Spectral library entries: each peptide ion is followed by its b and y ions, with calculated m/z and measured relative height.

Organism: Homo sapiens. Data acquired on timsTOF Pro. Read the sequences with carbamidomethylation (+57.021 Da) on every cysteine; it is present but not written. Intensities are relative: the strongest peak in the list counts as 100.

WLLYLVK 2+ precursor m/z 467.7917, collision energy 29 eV
* 246.181|50 = y2
* 300.171|54 = b2
* 359.265|69 = y3
* 413.255|22 = b3
* 522.329|81 = y4
* 576.318|10 = b4
* 635.413|50 = y5
* 748.497|100 = y6

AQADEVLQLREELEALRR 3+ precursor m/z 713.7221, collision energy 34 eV
* 379.238|57 = y6^2
* 386.167|12 = b4
* 443.759|52 = y7^2
* 508.280|94 = y8^2
* 515.210|100 = b5
* 515.341|33 = y4
* 614.278|15 = b6
* 642.873|82 = y10^2
* 706.902|68 = y11^2
* 757.468|29 = y6
* 763.444|43 = y12^2
* 812.978|41 = y13^2
* 855.421|32 = b8
* 877.500|74 = y14^2
* 935.013|85 = y15^2
* 970.532|72 = y16^2
* 983.024|32 = b17^2

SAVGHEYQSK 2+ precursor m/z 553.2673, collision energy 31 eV
* 315.166|89 = b4
* 362.203|48 = y3
* 452.225|70 = b5
* 525.267|63 = y4
* 581.268|17 = b6
* 654.309|98 = y5
* 744.331|68 = b7
* 791.368|75 = y6
* 848.390|100 = y7
* 947.458|44 = y8